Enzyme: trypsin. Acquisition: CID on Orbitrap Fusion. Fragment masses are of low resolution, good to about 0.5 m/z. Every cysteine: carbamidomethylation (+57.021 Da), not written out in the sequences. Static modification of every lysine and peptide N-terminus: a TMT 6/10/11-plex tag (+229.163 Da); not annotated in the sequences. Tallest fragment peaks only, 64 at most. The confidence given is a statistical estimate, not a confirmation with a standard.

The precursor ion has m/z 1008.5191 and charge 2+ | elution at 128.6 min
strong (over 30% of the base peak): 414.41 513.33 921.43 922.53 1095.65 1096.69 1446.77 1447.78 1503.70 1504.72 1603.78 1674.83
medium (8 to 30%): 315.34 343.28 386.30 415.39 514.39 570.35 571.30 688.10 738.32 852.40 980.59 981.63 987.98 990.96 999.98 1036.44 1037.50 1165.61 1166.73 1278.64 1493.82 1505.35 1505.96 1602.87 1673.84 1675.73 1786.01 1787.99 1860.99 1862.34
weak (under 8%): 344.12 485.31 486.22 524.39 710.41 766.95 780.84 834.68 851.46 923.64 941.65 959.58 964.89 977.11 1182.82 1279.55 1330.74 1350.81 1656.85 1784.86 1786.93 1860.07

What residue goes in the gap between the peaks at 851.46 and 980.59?
Peak-to-peak difference 129.13; matches glutamate (E), residue mass 129.04.

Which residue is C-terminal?
R, arginine.

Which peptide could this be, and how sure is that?
1) LAVGPALEDSFYYEGR - confident, 99%

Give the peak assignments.
a1 (315.34), b1 (343.28), a2 (386.30), b2 (414.41), b2 M+1 (415.39), a3 (485.31), b3 (513.33), b3 M+1 (514.39), y4 (524.39), b4 (570.35), b4 M+1 (571.30), a6 (710.41), b7 (851.46), y7 (921.43), y7 M+1 (922.53), b8 (980.59), b8 M+1 (981.63), y8 (1036.44), y8 M+1 (1037.50), b9 (1095.65), y9 (1165.61), y9 M+1 (1166.73), b10 (1182.82), y10 (1278.64), y10 M+1 (1279.55), y12 (1446.77), y13 (1503.70), y14 (1602.87), y15-NH3 (1656.85), y15 (1673.84), b14 (1784.86)

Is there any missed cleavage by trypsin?
No, none.

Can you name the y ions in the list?
y4, y7, y8, y9, y10, y12, y13, y14 and y15.

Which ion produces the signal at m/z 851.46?
m/z 851.46 is due to b7, that is, the first 7 residues (LAVGPAL), charge 1+.